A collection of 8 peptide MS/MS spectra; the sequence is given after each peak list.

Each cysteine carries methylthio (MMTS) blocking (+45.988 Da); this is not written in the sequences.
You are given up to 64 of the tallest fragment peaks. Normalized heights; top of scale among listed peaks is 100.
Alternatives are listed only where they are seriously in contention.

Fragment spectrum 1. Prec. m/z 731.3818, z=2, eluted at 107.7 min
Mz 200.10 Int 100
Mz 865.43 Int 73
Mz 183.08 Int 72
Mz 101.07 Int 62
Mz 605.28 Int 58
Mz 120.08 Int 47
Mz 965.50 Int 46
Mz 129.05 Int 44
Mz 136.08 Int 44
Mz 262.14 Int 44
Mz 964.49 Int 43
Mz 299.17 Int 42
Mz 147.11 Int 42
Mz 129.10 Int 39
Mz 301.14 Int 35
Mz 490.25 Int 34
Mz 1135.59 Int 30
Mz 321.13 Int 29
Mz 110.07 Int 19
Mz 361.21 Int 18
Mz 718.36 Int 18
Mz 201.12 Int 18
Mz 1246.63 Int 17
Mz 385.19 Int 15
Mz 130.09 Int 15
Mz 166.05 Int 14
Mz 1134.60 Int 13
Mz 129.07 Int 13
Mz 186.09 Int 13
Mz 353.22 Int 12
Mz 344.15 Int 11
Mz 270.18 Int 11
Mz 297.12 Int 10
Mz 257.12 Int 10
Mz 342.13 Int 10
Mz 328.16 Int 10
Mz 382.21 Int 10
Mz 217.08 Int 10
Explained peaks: 147.11 (y1 +K), 262.14 (y2 +D), 361.21 (y3 +V), 490.25 (y4 +E), 605.28 (y5 +D), 718.36 (y6 +L), 865.43 (y7 +F), 964.49 (y8 +V), 1134.60 (y10 +GI), 200.10 (b2 +AQ), 328.16 (b3 +Q), 385.19 (b4 +G), 129.10 (y1-H2O), 130.09 (y1-NH3), 183.08 (b2-NH3), 186.09 (int(QG)), 257.12 (int(QQ)), 270.18 (int(GIV)), 299.17 (int(QGI)), 344.15 (int(DEV)), 101.07 (imm. Q), 120.08 (imm. F), 965.50 (y8 isotope)
Peptide: AQQGIVFLDEVDK [99%]
Calculated mass: 1460.7511 Da; Intensity explained: 73%; Backbone bonds with an ion: 11 of 12; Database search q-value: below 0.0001; Source protein: ATP-dependent clpX-like chaperone, mitochondrial (CLPX, O76031); Order not fixed by the main ion series: A1-Q2

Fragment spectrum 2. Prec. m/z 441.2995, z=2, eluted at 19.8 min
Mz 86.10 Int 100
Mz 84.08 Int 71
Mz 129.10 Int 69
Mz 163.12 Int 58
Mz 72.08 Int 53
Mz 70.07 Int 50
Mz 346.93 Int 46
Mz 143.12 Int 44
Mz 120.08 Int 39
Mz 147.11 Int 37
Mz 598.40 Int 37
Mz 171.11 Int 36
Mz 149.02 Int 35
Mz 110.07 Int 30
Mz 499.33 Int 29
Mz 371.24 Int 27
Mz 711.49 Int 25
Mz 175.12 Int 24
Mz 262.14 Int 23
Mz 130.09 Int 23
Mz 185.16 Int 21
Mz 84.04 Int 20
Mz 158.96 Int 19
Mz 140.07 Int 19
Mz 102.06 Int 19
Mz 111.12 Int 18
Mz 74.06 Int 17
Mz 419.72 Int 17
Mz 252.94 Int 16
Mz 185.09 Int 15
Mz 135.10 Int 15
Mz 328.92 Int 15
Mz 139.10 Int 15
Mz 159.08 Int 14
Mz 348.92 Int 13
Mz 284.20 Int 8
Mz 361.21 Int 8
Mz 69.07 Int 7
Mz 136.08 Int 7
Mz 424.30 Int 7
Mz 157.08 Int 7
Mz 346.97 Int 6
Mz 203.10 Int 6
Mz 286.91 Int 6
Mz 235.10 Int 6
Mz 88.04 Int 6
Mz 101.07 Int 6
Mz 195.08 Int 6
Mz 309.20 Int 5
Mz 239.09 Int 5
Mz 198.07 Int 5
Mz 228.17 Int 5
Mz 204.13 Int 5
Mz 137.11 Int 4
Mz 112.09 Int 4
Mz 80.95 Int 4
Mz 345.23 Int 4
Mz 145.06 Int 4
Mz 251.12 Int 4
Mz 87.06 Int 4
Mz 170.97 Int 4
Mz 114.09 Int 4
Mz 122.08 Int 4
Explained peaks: 175.12 (y1 +R), 371.24 (y3 +PV), 499.33 (y4 +K), 598.40 (y5 +V), 711.49 (y6 +I), 171.11 (b2 +AV), 284.20 (b3 +I), 143.12 (a2), 70.07 (imm. P), 72.08 (imm. V), 84.08 (imm. K-NH3), 86.10 (imm. L/I), 112.09 (imm. R-NH3)
Peptide: AVIVKPVR [99%]
Calculated mass: 880.5858 Da; Intensity explained: 40%; Backbone bonds with an ion: 5 of 7; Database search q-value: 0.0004; Source protein: Transcription factor AP-4 (TFAP4, Q01664); Order not fixed by the main ion series: A1-V2, P6-V7

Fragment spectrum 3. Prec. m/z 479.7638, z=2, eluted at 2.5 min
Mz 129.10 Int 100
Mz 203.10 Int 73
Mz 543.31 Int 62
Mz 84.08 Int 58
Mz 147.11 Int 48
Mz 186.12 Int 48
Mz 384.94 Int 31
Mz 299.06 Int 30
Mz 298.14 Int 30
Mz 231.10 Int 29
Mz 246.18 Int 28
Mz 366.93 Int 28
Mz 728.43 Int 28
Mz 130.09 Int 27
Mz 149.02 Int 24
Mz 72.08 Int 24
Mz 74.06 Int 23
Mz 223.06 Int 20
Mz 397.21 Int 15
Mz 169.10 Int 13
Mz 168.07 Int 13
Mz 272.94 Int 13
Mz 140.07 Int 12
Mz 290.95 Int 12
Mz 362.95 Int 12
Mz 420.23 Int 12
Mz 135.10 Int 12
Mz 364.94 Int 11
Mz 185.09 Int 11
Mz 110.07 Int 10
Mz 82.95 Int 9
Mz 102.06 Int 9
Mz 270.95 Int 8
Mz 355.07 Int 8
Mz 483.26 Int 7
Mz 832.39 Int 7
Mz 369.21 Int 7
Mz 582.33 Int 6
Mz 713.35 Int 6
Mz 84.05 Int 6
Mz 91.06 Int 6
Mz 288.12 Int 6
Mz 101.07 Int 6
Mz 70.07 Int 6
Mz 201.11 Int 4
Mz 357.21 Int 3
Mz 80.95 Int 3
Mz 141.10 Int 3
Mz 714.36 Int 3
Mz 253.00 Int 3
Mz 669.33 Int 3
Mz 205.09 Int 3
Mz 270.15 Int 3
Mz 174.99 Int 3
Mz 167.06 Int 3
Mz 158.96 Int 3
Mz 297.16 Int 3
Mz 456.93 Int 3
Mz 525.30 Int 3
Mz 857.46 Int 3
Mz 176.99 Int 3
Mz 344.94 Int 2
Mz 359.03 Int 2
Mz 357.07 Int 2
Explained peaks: 147.11 (y1 +K), 246.18 (y2 +V), 543.31 (y5 +PAE), 728.43 (y7 +GK), 231.10 (b2 +TE), 288.12 (b3 +G), 713.35 (b7), 129.10 (y1-H2O), 130.09 (y1-NH3), 357.21 (y3-H2O), 525.30 (y5-H2O), 420.23 (y8-H2O^2+), 74.06 (a1), 203.10 (a2), 298.14 (int(PAE)), 397.21 (int(PAEV)), 70.07 (imm. P), 72.08 (imm. V), 84.05 (imm. E-H2O), 84.08 (imm. K-NH3), 102.06 (imm. E)
Peptide: TEGKPAEVK [99%]
Calculated mass: 957.5131 Da; Intensity explained: 59%; Backbone bonds with an ion: 5 of 8; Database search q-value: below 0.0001; Source protein: Microtubule-associated protein 4 (MAP4, P27816); Order not fixed by the main ion series: T1-E2, P5-E7

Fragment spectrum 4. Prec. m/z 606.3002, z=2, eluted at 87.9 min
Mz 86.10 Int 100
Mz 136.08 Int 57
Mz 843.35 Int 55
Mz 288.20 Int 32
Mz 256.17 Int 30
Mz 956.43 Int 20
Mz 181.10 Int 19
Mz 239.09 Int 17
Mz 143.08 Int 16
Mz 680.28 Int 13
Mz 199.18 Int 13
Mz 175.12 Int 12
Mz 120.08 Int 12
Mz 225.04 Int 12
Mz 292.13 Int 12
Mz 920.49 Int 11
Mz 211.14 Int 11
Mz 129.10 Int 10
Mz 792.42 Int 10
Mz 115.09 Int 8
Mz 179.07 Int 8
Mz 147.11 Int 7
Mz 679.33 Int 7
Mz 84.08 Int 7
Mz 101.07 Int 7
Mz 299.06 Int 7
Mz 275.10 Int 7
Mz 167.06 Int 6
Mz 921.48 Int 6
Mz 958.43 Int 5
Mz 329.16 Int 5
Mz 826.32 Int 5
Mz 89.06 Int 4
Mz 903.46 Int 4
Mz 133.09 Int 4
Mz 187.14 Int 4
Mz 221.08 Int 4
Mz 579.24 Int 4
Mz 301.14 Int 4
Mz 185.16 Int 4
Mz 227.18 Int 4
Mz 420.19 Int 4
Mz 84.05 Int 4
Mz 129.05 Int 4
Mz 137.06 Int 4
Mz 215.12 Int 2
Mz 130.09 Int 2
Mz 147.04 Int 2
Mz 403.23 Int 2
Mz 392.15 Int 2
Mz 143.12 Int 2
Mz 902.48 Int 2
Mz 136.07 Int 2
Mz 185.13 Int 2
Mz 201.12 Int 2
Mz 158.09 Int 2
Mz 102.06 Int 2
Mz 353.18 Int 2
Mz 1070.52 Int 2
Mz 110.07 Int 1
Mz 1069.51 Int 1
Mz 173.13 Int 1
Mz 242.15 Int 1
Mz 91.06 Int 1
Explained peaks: 175.12 (y1 +R), 288.20 (y2 +L), 792.42 (y6), 920.49 (y7 +Q), 292.13 (b2 +QY), 420.19 (b3 +Q), 158.09 (y1-NH3), 902.48 (y7-H2O), 903.46 (y7-NH3), 275.10 (b2-NH3), 101.07 (a1), 173.13 (int(SL-CO)), 201.12 (int(SL)), 84.05 (imm. Q-NH3), 86.10 (imm. L/I), 136.08 (imm. Y)
Peptide: QYQNRM[+15.9949]SLR [95%]
Calculated mass: 1210.5877 Da; Intensity explained: 42%; Backbone bonds with an ion: 4 of 8; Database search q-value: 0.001; Source protein: ATPase family AAA domain-containing protein 5 (ATAD5, Q96QE3); Order not fixed by the main ion series: Q1-Y2, N4-S7

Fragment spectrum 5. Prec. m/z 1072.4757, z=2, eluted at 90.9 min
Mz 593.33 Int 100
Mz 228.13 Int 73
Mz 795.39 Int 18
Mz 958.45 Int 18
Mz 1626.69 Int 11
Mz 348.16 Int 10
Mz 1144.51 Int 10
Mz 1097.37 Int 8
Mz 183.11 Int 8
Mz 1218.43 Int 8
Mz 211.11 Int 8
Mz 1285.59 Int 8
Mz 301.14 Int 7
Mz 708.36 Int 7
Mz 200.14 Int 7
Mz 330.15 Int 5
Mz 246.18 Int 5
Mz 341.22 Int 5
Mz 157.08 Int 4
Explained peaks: 246.18 (y2 +VK), 593.33 (y5 +PSY), 708.36 (y6 +D), 795.39 (y7 +S), 958.45 (y8 +Y), 1144.51 (y10 +AD), 228.13 (b2 +LN), 341.22 (b3 +I), 211.11 (b2-NH3), 200.14 (a2), 330.15 (int(PSY-H2O)), 348.16 (int(PSY))
Peptide: LNINPEDGM[+15.9949]ADYSDPSYVK [90%]
Calculated mass: 2142.9416 Da; Intensity explained: 83%; Backbone bonds with an ion: 8 of 18; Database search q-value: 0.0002; Source protein: Cell division cycle 5-like protein (CDC5L, Q99459); Order not fixed by the main ion series: L1-N2, N4-M9, A10-D11, P15-Y17, V18-K19

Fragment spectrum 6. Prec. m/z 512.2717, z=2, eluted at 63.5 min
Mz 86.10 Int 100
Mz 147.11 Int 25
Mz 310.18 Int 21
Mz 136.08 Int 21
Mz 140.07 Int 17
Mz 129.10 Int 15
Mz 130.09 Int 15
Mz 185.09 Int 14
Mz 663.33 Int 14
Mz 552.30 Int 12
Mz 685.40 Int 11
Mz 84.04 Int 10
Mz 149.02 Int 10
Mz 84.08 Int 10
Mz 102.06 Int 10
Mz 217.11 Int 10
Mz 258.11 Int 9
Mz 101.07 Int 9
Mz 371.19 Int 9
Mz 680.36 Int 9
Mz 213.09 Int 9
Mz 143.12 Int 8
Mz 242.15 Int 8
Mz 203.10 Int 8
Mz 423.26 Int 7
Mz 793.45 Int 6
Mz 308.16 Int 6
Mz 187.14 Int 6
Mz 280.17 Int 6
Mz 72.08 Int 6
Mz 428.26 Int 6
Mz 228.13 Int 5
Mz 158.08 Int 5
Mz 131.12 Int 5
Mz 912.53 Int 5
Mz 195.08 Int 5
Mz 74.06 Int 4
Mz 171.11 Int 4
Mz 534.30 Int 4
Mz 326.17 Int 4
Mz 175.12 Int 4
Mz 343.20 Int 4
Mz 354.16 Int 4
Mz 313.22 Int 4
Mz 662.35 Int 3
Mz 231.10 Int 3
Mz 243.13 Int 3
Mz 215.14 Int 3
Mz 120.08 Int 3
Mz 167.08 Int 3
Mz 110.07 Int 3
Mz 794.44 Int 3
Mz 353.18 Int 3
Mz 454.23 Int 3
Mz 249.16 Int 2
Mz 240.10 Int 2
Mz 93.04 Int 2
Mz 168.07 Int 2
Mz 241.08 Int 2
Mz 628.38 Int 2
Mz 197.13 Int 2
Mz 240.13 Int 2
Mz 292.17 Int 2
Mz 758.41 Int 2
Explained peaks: 147.11 (y1 +K), 310.18 (y2 +Y), 423.26 (y3 +L), 552.30 (y4 +E), 680.36 (y5 +Q), 793.45 (y6 +L), 231.10 (b2 +ET), 129.10 (y1-H2O), 130.09 (y1-NH3), 292.17 (y2-H2O), 662.35 (y5-H2O), 663.33 (y5-NH3), 213.09 (b2-H2O), 326.17 (b3-H2O), 454.23 (b4-H2O), 102.06 (a1), 203.10 (a2), 187.14 (int(TL-CO)), 197.13 (int(TL-H2O)), 215.14 (int(TL)), 240.10 (int(QE-H2O)), 242.15 (int(LQ)), 243.13 (int(EL)), 258.11 (int(QE)), 343.20 (int(TLQ)), 353.18 (int(LQE-H2O)), 371.19 (int(LQE)), 74.06 (imm. T), 84.04 (imm. E-H2O), 84.08 (imm. K-NH3), 86.10 (imm. L/I), 101.07 (imm. Q), 136.08 (imm. Y)
Peptide: ETLQELYK [99%]
Calculated mass: 1022.5284 Da; Intensity explained: 69%; Backbone bonds with an ion: 6 of 7; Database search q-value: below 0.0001; Source protein: RING-type E3 ubiquitin-protein ligase PPIL2 (PPIL2, Q13356); Order not fixed by the main ion series: E1-T2

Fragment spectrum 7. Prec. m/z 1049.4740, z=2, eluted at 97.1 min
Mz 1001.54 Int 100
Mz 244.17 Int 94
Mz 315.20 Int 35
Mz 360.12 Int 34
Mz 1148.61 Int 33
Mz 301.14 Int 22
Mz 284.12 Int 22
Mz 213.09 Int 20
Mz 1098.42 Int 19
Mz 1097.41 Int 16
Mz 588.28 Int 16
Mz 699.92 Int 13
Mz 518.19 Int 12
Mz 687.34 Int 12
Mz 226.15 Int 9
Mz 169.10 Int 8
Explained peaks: 244.17 (y2 +PK), 315.20 (y3 +A), 1001.54 (y10), 1148.61 (y11 +F), 169.10 (b2 +AP), 284.12 (b3 +D), 518.19 (b5 +M[+15.9949]S), 1097.41 (b10), 226.15 (y2-H2O), 213.09 (int(PD)), 360.12 (int(PDM[+15.9949])), 588.28 (int(PSFGAQ)), 1098.42 (b10 isotope)
Peptide: APDM[+15.9949]SSSEEFPSFGAQVAPK [90%]
Calculated mass: 2096.9361 Da; Intensity explained: 90%; Backbone bonds with an ion: 7 of 19; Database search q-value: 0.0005; Source protein: Vigilin (HDLBP, Q00341); Order not fixed by the main ion series: A1-P2, M4-S5, S6-E9, P11-V17, P19-K20

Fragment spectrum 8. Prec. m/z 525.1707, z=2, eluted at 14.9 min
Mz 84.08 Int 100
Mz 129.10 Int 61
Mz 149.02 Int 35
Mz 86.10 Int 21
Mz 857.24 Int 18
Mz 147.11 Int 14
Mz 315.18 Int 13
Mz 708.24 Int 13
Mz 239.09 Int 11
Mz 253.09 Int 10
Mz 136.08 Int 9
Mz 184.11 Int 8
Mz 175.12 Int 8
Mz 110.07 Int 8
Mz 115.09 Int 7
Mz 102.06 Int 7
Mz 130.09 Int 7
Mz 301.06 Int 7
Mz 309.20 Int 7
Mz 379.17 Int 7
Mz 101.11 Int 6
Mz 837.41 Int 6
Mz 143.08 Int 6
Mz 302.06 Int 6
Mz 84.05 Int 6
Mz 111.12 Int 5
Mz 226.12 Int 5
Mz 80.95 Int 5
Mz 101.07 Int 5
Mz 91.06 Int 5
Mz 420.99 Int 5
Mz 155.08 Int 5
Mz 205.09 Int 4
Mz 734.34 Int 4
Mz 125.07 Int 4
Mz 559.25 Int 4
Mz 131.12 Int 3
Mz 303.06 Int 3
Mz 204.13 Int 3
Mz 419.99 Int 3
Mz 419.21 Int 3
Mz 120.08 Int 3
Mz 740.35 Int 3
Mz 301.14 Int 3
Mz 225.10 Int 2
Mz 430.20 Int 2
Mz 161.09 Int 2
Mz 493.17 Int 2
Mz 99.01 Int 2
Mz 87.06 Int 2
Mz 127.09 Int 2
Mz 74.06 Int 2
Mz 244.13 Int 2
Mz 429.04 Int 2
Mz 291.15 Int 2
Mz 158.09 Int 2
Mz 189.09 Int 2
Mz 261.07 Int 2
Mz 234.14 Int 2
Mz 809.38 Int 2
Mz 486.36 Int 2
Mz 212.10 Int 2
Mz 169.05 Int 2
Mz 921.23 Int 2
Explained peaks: 175.12 (y1 +R), 379.17 (y3 +GM[+15.9949]), 921.23 (y7), 158.09 (y1-NH3), 315.18 (y3-CH4SO), 430.20 (y4-CH4SO), 239.09 (y4-NH3^2+), 559.25 (y5-CH4SO), 708.24 (y6-CH4SO), 857.24 (y7-CH4SO), 261.07 (b2-NH3), 101.11 (a1), 493.17 (p-CH4SO^2+), 84.05 (imm. E-H2O), 84.08 (imm. K-NH3), 102.06 (imm. E)
Peptide: KCCEDGM[+15.9949]R [90%]
Calculated mass: 1048.3269 Da; Intensity explained: 39%; Backbone bonds with an ion: 3 of 7; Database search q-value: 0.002; Order not fixed by the main ion series: C2-D5, G6-M7

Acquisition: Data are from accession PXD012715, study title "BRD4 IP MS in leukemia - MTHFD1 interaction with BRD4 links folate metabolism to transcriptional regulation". Derived from Homo sapiens. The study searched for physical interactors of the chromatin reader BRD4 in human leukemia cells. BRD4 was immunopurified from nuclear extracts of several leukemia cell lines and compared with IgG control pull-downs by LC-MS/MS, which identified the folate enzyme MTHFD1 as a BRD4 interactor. The sample: material: nuclear extract of leukemia cells; extract: BRD4 immunopurification, on-bead digest. Protease: trypsin. Instrument used: Q Exactive. Fragmentation used: HCD.